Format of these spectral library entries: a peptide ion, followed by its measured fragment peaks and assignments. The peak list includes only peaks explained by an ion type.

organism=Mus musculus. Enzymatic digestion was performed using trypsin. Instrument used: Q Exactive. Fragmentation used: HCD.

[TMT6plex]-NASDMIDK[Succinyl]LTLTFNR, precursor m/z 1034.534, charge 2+
BEGIN PEAKS
(112.087,5) (imm R-NH3)
(120.081,26) (imm F)
(158.092,8) (y1-NH3)
(175.119,24) (y1)
(215.139,8) (int(LT))
(230.170,100) (whole tag)
(272.135,9) (y2-NH3)
(316.218,16) (a1)
(344.213,54) (b1)
(387.254,20) (a2)
(415.251,26) (b2)
(436.230,5) (y3)
(474.286,6) (a3)
(502.282,9) (b3)
(537.278,7) (y4)
(599.297,6) (b4-H2O)
(600.283,7) (b4-NH3)
(617.309,82) (b4)
(650.363,6) (y5)
(748.349,22) (b5)
(751.408,7) (y6)
(833.441,3) (a6)
(861.432,12) (b6)
(864.492,5) (y7)
(959.438,4) (b7-NH3)
(976.458,31) (b7)
(1026.025,7) (precursor-NH3^2)
(1092.608,16) (y8)
(1204.569,3) (b8)
(1451.745,7) (y11)
(1452.753,9) (y11+i)
END PEAKS
Probability correct: 90%

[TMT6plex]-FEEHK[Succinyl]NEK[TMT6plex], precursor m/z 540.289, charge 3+
BEGIN PEAKS
(102.055,9) (imm E)
(110.072,100) (imm H)
(120.081,7) (imm F)
(230.170,93) (whole tag)
(244.155,17) (y2-H2O^2)
(349.244,8) (a1)
(376.276,63) (y1)
(377.239,20) (b1)
(386.695,12) (b4^2)
(478.286,15) (a2)
(487.308,18) (y2-H2O)
(505.318,31) (y2)
(506.282,54) (b2)
(602.334,12) (y3-NH3)
(607.330,29) (a3)
(619.362,65) (y3)
(635.324,82) (b3)
(744.388,19) (a4)
(772.383,21) (b4)
(847.473,10) (y4)
END PEAKS
Probability correct: 90%